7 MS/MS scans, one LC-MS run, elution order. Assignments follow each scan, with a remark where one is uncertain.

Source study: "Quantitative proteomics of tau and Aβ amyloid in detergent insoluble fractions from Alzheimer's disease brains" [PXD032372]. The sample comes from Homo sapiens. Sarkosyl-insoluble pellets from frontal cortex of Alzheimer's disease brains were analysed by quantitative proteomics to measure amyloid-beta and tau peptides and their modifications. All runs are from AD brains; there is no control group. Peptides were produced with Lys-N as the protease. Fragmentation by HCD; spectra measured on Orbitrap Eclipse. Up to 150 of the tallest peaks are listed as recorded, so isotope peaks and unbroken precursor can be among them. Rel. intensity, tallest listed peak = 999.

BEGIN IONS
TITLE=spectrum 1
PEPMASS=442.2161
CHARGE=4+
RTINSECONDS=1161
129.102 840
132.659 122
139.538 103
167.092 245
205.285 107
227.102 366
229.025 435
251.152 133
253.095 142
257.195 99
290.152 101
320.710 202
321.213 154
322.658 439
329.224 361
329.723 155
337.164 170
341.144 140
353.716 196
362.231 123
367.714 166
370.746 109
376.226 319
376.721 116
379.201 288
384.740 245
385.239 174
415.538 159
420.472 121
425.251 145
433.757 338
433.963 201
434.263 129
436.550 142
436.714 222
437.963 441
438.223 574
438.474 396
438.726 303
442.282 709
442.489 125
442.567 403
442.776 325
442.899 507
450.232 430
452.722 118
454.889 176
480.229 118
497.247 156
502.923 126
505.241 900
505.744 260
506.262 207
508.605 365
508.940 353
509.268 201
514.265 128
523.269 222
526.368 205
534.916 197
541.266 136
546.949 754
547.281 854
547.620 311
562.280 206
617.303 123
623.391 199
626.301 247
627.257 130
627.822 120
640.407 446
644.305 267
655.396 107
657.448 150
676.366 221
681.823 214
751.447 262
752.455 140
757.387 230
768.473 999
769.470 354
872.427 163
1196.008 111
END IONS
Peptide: KEEQELHDIH[+57.0215]STRS
Estimated confidence: low
Other contenders: n/a
Interpreted peaks: 322.658 = y5 2+, 337.164 = b8 3+, 379.201 = y6 2+, 436.714 = y7 2+, 437.963 = precursor-NH3 4+, 450.232 = y4, 505.241 = b8 2+, 505.744 = b8 2+ isotope, 617.303 = y10-H2O 2+, 626.301 = y10 2+, 627.257 = b5-NH3, 644.305 = y5, 681.823 = y11-NH3 2+, 757.387 = b6, 872.427 = y7

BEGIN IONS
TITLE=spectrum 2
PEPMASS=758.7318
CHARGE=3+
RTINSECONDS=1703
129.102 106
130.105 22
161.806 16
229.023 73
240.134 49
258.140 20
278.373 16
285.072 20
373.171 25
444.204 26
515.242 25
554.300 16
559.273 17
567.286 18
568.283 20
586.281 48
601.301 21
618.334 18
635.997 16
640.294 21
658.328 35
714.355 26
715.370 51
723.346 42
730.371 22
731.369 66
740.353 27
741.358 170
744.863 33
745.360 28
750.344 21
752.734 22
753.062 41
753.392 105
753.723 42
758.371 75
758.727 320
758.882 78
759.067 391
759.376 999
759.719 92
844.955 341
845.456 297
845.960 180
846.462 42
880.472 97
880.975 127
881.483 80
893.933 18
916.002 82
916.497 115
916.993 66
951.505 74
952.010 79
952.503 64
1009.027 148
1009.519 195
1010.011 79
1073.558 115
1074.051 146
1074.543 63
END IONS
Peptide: KEN[+0.9840]AAAPSPVRAPAPSPAKEER
Estimated confidence: high
Other contenders: n/a
Interpreted peaks: 240.134 = b2-H2O, 258.140 = b2, 373.171 = b3, 444.204 = b4, 515.242 = b5, 568.283 = b6-H2O, 586.281 = b6, 752.734 = precursor-H2O 3+, 753.062 = precursor-NH3 3+, 753.392 = precursor-NH3 3+ isotope, 753.723 = precursor-NH3 3+ 2nd isotope, 758.727 = precursor 3+, 759.067 = precursor 3+ isotope, 844.955 = y16 2+, 845.456 = y16 2+ isotope, 845.960 = y16 2+ 2nd isotope, 846.462 = y16 2+ 3rd isotope, 880.472 = y17 2+, 880.975 = y17 2+ isotope, 881.483 = y17 2+ 2nd isotope, 916.002 = y18 2+, 916.497 = y18 2+ isotope, 916.993 = y18 2+ 2nd isotope, 951.505 = y19 2+, 952.010 = y19 2+ isotope, 952.503 = y19 2+ 2nd isotope, 1009.027 = y20 2+, 1073.558 = y21 2+, 1074.051 = y21 2+ isotope, 1074.543 = y21 2+ 2nd isotope

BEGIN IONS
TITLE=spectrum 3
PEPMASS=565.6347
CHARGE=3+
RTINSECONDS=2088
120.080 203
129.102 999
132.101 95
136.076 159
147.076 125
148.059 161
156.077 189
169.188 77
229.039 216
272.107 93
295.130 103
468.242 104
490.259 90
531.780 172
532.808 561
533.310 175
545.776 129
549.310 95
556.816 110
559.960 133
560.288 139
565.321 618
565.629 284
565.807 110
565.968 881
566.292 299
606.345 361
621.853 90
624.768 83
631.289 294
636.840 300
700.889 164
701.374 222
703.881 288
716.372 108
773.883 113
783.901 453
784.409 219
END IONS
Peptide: KC[+57.0215]GGIDKR[+14.0157]TIEKFE
Estimated confidence: very low
Other contenders: KC[+57.0215]GGIDK[+14.0157]RTIEKFE (very low)
Interpreted peaks for the first candidate: 120.080 = imm. F, 148.059 = y1, 272.107 = b2-NH3, 295.130 = y2, 532.808 = y8 2+, 533.310 = y8 2+ isotope, 559.960 = precursor-NH3 3+, 631.289 = b6, 636.840 = b11 2+, 700.889 = b12 2+, 703.881 = y12 2+, 783.901 = y13 2+, 784.409 = y13 2+ isotope

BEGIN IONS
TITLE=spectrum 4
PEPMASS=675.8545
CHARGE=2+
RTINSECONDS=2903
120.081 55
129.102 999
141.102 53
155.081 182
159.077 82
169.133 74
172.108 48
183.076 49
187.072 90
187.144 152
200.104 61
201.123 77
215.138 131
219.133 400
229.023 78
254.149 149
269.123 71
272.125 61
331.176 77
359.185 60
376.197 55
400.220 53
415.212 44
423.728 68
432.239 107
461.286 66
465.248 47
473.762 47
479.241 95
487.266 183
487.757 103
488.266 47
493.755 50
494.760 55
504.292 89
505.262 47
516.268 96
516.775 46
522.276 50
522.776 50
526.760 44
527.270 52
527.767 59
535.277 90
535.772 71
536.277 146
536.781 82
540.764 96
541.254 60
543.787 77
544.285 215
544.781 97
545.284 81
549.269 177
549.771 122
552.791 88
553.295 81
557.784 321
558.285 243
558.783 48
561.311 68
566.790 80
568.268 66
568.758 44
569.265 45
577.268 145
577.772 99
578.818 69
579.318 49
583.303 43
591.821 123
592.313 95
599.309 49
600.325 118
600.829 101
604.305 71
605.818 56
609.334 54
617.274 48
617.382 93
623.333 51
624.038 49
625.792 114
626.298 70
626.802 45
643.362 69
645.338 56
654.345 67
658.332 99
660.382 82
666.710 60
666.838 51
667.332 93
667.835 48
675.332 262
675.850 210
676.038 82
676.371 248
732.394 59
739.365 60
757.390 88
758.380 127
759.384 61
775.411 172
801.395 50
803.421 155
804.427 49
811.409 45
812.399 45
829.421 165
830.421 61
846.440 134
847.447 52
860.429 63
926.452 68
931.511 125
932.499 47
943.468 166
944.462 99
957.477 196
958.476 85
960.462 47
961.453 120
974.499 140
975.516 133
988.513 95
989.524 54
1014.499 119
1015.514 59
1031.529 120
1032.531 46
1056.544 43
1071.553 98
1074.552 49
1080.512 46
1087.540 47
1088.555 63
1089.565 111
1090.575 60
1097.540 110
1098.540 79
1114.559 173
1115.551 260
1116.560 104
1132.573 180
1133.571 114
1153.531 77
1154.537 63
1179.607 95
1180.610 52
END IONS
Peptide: [+43.0058]-KGFKGVDAQGTLS
Estimated confidence: high
Other contenders: n/a
Interpreted peaks: 120.081 = imm. F, 159.077 = GT internal, 172.108 = b1, 187.072 = DA internal, 187.144 = TL-CO internal, 200.104 = AQ internal, 201.123 = y2-H2O, 215.138 = TL internal, 219.133 = y2, 272.125 = GVD internal, 376.197 = b3, 400.220 = KGVD internal, 415.212 = b8-NH3 2+, 423.728 = b8 2+, 479.241 = b9-NH3 2+, 487.266 = b4-NH3, 487.757 = b9 2+, 488.266 = b4-NH3 isotope, 504.292 = b4, 505.262 = y5, 516.268 = b10 2+, 516.775 = b10 2+ isotope, 544.285 = b5-NH3, 545.284 = b5-NH3 isotope, 552.791 = y11-H2O 2+, 553.295 = y11-H2O 2+ isotope, 557.784 = b11-H2O 2+, 558.285 = b11-H2O 2+ isotope, 558.783 = b11-H2O 2+ 2nd isotope, 561.311 = b5, 566.790 = b11 2+, 623.333 = b12 2+, 643.362 = b6-NH3, 660.382 = b6, 667.332 = precursor-NH3 2+, 667.835 = precursor-NH3 2+ isotope, 675.850 = precursor 2+, 757.390 = b7-H2O, 758.380 = b7-NH3, 759.384 = b7-NH3 isotope, 775.411 = b7, 829.421 = b8-NH3, 830.421 = b8-NH3 isotope, 846.440 = b8, 847.447 = b8 isotope, 957.477 = b9-NH3, 958.476 = b9-NH3 isotope, 974.499 = b9, 975.516 = y10, 1014.499 = b10-NH3, 1031.529 = b10, 1032.531 = b10 isotope, 1114.559 = b11-H2O, 1115.551 = b11-NH3, 1116.560 = b11-NH3 isotope, 1132.573 = b11, 1133.571 = b11 isotope, 1179.607 = y12, 1180.610 = y12 isotope

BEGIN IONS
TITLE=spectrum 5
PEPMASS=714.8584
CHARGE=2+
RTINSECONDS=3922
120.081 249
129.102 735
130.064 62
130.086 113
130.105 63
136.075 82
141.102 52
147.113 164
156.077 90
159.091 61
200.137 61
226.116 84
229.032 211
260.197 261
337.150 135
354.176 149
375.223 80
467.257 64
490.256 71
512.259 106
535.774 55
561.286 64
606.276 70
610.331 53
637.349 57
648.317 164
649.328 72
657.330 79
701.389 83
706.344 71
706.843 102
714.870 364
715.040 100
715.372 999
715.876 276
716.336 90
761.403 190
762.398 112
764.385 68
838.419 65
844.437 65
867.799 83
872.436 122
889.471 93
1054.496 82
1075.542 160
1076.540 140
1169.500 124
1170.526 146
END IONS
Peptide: KN[-17.0265]QWQLSADDLK
Estimated confidence: low
Other contenders: KNQ[-17.0265]WQLSADDLK (very low)
Interpreted peaks for the first candidate: 129.102 = y1-H2O, 130.086 = y1-NH3, 130.105 = y1-H2O isotope, 147.113 = y1, 159.091 = imm. W, 226.116 = b2, 260.197 = y2, 337.150 = b3-NH3, 354.176 = b3, 375.223 = y3, 490.256 = y4, 561.286 = y5, 648.317 = y6, 706.344 = precursor-NH3 2+, 706.843 = precursor-NH3 2+ isotope, 761.403 = y7, 872.436 = y8-NH3, 889.471 = y8, 1054.496 = b9, 1075.542 = y9, 1076.540 = y9 isotope

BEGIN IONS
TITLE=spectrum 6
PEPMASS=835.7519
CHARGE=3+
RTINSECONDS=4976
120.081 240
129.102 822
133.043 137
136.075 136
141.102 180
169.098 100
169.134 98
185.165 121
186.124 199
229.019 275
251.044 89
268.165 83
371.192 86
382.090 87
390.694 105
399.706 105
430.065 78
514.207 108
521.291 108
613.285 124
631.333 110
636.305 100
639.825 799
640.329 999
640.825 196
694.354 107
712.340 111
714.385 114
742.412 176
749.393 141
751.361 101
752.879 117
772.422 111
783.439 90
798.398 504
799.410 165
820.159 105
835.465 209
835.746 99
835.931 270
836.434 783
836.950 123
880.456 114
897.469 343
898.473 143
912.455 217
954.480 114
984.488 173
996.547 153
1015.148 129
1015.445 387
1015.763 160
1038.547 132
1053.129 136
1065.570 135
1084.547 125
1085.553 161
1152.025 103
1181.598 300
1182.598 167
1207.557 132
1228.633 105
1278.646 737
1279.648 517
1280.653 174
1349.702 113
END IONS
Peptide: [+57.0215]-KVPADTEVVC[+57.0215]APPTAYIDFARQ
Estimated confidence: low
Other contenders: K[+57.0215]VPADTEVVC[+57.0215]APPTAYIDFARQ (very low)
Interpreted peaks for the first candidate: 120.081 = imm. F, 133.043 = imm. C(cam), 136.075 = imm. Y, 141.102 = PA-CO internal, 169.098 = PA internal, 186.124 = b1, 268.165 = b2-NH3, 390.694 = b7-H2O 2+, 399.706 = b7 2+, 521.291 = y4, 613.285 = PADTEV internal, 636.305 = y5, 639.825 = y11 2+, 640.329 = y11 2+ isotope, 640.825 = y11 2+ 2nd isotope, 749.393 = y6, 752.879 = b14-H2O 2+, 798.398 = b7, 880.456 = b8-NH3, 897.469 = b8, 898.473 = b8 isotope, 912.455 = y7, 984.488 = b18-NH3 2+, 996.547 = b9, 1084.547 = y9, 1085.553 = y9 isotope, 1181.598 = y10, 1182.598 = y10 isotope, 1278.646 = y11, 1279.648 = y11 isotope, 1280.653 = y11 2nd isotope, 1349.702 = y12

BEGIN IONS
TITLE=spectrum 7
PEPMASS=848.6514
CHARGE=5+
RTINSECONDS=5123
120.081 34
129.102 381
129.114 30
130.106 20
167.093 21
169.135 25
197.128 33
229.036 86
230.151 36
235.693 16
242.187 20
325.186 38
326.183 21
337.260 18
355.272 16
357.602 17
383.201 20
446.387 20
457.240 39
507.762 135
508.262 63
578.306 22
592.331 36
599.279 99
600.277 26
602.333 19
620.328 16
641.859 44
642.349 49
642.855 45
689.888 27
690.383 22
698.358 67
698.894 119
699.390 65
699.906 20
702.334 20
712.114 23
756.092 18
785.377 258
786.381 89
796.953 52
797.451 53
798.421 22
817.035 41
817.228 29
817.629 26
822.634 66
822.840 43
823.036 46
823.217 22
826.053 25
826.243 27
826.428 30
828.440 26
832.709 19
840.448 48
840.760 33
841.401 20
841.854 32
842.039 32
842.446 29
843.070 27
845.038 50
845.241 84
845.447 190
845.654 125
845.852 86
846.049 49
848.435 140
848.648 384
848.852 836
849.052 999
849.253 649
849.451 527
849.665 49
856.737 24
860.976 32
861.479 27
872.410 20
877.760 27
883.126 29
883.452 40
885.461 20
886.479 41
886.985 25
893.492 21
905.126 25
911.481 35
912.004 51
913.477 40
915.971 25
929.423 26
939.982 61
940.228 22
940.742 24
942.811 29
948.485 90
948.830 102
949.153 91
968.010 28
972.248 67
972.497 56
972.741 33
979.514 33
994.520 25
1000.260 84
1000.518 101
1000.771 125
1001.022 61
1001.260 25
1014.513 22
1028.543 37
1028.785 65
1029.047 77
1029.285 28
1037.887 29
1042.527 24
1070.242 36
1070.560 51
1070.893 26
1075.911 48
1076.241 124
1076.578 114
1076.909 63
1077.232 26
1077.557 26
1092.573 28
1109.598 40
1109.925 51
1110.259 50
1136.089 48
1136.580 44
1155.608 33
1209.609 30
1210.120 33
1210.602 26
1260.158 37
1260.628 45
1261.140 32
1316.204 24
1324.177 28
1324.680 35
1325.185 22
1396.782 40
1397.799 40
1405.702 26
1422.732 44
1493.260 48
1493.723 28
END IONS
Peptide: KLLEGEENRITIPVQTFSNLQIRETSLDTKSVSEGH[+57.0215]L
Estimated confidence: very low
Other contenders: n/a
Interpreted peaks: 120.081 = imm. F, 129.114 = imm. R, 169.135 = b3-H2O 2+, 242.187 = b2, 325.186 = PVQ internal, 326.183 = y2, 337.260 = b3-H2O, 355.272 = b3, 383.201 = y3, 457.240 = b8 2+, 507.762 = y9 2+, 508.262 = y9 2+ isotope, 599.279 = y5, 600.277 = y5 isotope, 642.349 = b11 2+, 642.855 = b11 2+ isotope, 689.888 = b12-H2O 2+, 698.358 = y6, 698.894 = b12 2+, 699.390 = b12 2+ isotope, 785.377 = y7, 786.381 = y7 isotope, 796.953 = b14 2+, 797.451 = b14 2+ isotope, 823.036 = y36 5+, 845.038 = precursor-H2O 5+, 845.241 = precursor-NH3 5+, 845.447 = precursor-NH3 5+ isotope, 845.654 = precursor-NH3 5+ 2nd isotope, 845.852 = precursor-NH3 5+ 3rd isotope, 848.648 = precursor 5+, 848.852 = precursor 5+ isotope, 849.052 = precursor 5+ 2nd isotope, 849.253 = precursor 5+ 3rd isotope, 860.976 = b15 2+, 861.479 = b15 2+ isotope, 883.126 = y23 3+, 913.477 = b8, 948.485 = y25 3+, 1014.513 = y9, 1028.543 = b18 2+, 1029.047 = b18 2+ isotope, 1075.911 = b28 3+, 1076.241 = b28 3+ isotope, 1076.578 = b28 3+ 2nd isotope, 1076.909 = b28 3+ 3rd isotope, 1092.573 = y19 2+, 1109.598 = b29 3+, 1109.925 = b29 3+ isotope, 1110.259 = b29 3+ 2nd isotope, 1136.089 = y20 2+, 1209.609 = y21 2+, 1210.120 = y21 2+ isotope, 1260.158 = y22 2+, 1324.177 = y23 2+, 1324.680 = y23 2+ isotope, 1325.185 = y23 2+ 2nd isotope, 1396.782 = b12